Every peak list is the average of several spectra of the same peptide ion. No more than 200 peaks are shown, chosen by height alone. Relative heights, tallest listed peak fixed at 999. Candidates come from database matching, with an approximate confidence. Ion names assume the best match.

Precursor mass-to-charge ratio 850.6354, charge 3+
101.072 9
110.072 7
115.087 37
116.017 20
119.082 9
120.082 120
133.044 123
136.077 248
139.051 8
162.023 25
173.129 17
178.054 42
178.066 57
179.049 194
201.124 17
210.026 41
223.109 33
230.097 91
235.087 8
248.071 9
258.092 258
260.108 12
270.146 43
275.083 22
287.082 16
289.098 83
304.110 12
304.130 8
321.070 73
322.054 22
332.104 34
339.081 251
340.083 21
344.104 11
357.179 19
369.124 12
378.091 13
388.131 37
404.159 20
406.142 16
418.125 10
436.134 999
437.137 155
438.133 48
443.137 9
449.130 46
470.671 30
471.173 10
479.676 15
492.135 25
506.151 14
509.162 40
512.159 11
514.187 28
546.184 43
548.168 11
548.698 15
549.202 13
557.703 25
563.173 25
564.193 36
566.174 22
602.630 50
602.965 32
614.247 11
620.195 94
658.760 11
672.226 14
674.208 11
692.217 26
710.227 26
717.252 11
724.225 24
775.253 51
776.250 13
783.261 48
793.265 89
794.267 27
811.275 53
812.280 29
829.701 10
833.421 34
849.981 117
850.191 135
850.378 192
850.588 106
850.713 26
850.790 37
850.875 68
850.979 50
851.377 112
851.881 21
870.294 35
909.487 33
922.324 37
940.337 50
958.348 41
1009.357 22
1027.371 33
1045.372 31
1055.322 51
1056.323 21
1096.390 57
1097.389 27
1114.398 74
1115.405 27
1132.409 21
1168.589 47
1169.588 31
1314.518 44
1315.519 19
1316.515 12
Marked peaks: 179.05 y1 +C[Carbamidomethyl], 339.08 y2 +C[Carbamidomethyl], 436.13 y3 +P, 564.19 y4 +Q, 724.23 y5 +C[Carbamidomethyl], 1055.32 y9, 406.14 b4, 566.17 b5 +C[Carbamidomethyl], 710.23 b7 +GS, 811.28 b8 +T, 958.35 b9 +F, 1045.37 b10 +S, 1132.41 b11 +S, 321.07 y2-H2O, 418.13 y3-H2O, 546.18 y4-H2O, 388.13 b4-H2O, 692.22 b7-H2O, 793.27 b8-H2O, 940.34 b9-H2O, 1027.37 b10-H2O, 1114.40 b11-H2O, 1314.52 b13-H2O, 173.13 int(SL-CO), 201.12 int(SL), 230.10 int(PC[Carbamidomethyl]-CO), 248.07 int(SC[Carbamidomethyl]), 258.09 int(PC[Carbamidomethyl]), 275.08 int(GGC[Carbamidomethyl]), 289.10 int(C[Carbamidomethyl]Q), 332.10 int(GGGC[Carbamidomethyl]), 378.09 int(C[Carbamidomethyl]C[Carbamidomethyl]G), 449.13 int(C[Carbamidomethyl]C[Carbamidomethyl]Q), 506.15 int(GC[Carbamidomethyl]C[Carbamidomethyl]Q), 101.07 immonium Q, 120.08 immonium F, 133.04 immonium C(cam), 136.08 immonium Y, 340.08 y2 isotope, 437.14 y3 isotope, 438.13 y3 2nd isotope, 794.27 b8-H2O isotope, 812.28 b8 isotope, 1056.32 y9 isotope, 1115.41 b11-H2O isotope, 1315.52 b13-H2O isotope, 1316.52 b13-H2O 2nd isotope
Best match: TGSC[Carbamidomethyl]C[Carbamidomethyl]GSTFSSLSYGGGC[Carbamidomethyl]C[Carbamidomethyl]QPC[Carbamidomethyl]C[Carbamidomethyl]
Chance of being right: 99%
Mods: carbamidomethylation on C4, carbamidomethylation on C5, carbamidomethylation on C18, carbamidomethylation on C19, carbamidomethylation on C22 and carbamidomethylation on C23; Chemical formula: C97H148N30O39S6; Order not fixed by the main ion series: T1-C4, G6-S7, L12-Y14, G15-C18

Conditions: Sample species: Homo sapiens. Ions fragmented via HCD.